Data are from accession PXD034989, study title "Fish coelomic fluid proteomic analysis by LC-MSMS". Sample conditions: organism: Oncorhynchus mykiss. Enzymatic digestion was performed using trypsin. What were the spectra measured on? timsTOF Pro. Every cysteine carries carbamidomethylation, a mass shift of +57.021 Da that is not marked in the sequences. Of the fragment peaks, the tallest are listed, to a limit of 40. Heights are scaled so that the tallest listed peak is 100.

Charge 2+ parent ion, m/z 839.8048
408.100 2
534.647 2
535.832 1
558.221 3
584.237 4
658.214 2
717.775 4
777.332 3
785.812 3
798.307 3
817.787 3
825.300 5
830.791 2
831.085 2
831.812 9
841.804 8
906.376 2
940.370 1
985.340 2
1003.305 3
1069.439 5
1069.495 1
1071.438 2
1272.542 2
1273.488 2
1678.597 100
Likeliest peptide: SCCSDYETTCHMK - fairly high
Chemical formula: C64H99N19O26S4 | Calculated mass: 1677.5891 Da | Precursor error: +3.5 ppm | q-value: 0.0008
Assignments:
m/z 1678.597: parent
m/z 1069.439: y8
m/z 558.221: y4-NH3
m/z 777.332: y6
m/z 1003.305: b8
m/z 408.100: b3
m/z 906.376: y7
m/z 830.791: parent-H2O 2+